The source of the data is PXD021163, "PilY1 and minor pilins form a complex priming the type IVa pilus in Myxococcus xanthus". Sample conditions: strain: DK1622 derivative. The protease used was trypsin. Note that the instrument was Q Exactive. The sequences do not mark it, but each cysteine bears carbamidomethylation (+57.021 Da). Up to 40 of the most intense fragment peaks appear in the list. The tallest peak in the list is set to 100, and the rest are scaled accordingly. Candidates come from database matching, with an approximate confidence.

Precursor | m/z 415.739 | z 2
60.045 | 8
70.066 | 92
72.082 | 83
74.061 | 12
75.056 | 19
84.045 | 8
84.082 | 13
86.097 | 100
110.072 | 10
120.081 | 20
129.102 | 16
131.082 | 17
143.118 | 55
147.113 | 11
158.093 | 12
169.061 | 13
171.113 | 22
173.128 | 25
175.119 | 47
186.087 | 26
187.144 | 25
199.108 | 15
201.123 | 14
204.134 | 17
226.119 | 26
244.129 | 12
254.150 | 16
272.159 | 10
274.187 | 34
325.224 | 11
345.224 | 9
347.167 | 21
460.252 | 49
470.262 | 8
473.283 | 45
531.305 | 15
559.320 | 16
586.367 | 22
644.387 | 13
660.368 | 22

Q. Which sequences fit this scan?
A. GLTVLGDR
Probability correct: 0.99

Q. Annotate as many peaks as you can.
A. imm. V at 72.082; imm. T at 74.061; imm. L/I at 86.097; a2 at 143.118; y1-NH3 at 158.093; b2 at 171.113; int TV-CO at 173.128; y1 at 175.119; int TV at 201.123; b3-H2O at 254.150; b3 at 272.159; y3 at 347.167; y4 at 460.252; y5 at 559.320; y6 at 660.368